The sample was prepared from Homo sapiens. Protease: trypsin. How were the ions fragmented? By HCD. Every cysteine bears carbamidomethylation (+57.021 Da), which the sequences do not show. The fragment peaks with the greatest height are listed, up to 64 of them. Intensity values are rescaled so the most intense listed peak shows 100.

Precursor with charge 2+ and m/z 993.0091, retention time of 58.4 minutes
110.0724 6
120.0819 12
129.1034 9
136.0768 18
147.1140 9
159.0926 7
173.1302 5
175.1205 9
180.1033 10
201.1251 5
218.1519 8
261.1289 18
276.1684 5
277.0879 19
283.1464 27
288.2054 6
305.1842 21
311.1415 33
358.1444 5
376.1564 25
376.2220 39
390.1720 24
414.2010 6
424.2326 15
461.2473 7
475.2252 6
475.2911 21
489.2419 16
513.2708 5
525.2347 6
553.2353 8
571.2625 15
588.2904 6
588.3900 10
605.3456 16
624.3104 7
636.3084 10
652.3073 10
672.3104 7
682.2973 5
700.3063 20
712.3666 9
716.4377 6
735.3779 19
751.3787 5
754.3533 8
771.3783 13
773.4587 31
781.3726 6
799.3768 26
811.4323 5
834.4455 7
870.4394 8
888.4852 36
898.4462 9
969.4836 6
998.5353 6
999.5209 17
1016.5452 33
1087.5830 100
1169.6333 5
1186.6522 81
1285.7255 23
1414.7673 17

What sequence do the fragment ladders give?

At charge 2+, a precursor m/z of 993.0091 gives a neutral mass of 1984.004 Da.

Take water plus a proton (19.018) as the start and read the y series from the C-terminus:
y1 147.1140: +128.0962 = K
y2 218.1519: +71.0379 = A
y3 305.1842: +87.0323 = S
y4 376.2220: +71.0378 = A
y5 475.2911: +99.0691 = V
y ion 716.4377: +241.1466 = a gap, perhaps L/I + Q
y ion 773.4587: +57.0210 = G
y ion 888.4852: +115.0265 = D
y ion 1016.5452: +128.0600 = Q
y ion 1087.5830: +71.0378 = A
y ion 1186.6522: +99.0692 = V
y ion 1285.7255: +99.0733 = V
y ion 1414.7673: +129.0418 = E
Mass difference, last y ion to MH+: 570.24 = a gap, not read here

b ions, from the N-terminus, starting at a proton (1.007):
b2 311.1415: +310.1342 = a gap, perhaps F + Y
b4 571.2625: +260.1210 = a gap, perhaps L/I + M(+15.99), or P + Y
b5 700.3063: +129.0438 = E
b6 799.3768: +99.0705 = V
b7 898.4462: +99.0694 = V
b8 969.4836: +71.0374 = A

From these steps alone: {310.1342}{260.1210}EVVAQDG{241.1466}VASAK.

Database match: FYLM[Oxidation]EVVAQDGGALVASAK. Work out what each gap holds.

The gap of 310.1342 is FY, calculated 310.132.
The gap of 260.1210 is LM[Oxidation], calculated 260.119.
The gap of 241.1466 is GAL, calculated 241.143.
Total: 1983.998 Da calculated, 1984.004 Da from the precursor.

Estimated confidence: very strong, 99%
Fragment assignments: 1087.5830 -> y12; 1186.6522 -> y13; 376.2220 -> y4; 888.4852 -> y10; 311.1415 -> b2; 1016.5452 -> y11; 773.4587 -> y9; 283.1464 -> a2; 799.3768 -> b6; 376.1564 -> int(M[Oxidation]EV); 390.1720 -> int(LM[Oxidation]E); 1285.7255 -> y14; 305.1842 -> y3; 475.2911 -> y5; 700.3063 -> b5; 735.3779 -> b6-CH4SO; 277.0879 -> int(M[Oxidation]E); 136.0768 -> imm(Y); 261.1289 -> int(LM[Oxidation]); 999.5209 -> y11-NH3; 1414.7673 -> y15; 489.2419 -> int(LM[Oxidation]EV); 571.2625 -> b4; 771.3783 -> a6; 120.0819 -> imm(F); 636.3084 -> b5-CH4SO; 898.4462 -> b7; 147.1140 -> y1; 129.1034 -> y1-H2O; 553.2353 -> int(YLM[Oxidation]E); 218.1519 -> y2; 834.4455 -> b7-CH4SO; 672.3104 -> a5; 475.2252 -> int(M[Oxidation]EVV); 716.4377 -> y8; 414.2010 -> int(VAQD); 969.4836 -> b8; 998.5353 -> y11-H2O; 781.3726 -> b6-H2O; 682.2973 -> b5-H2O; 358.1444 -> int(M[Oxidation]EV-H2O); 201.1251 -> y2-NH3; 1169.6333 -> y13-NH3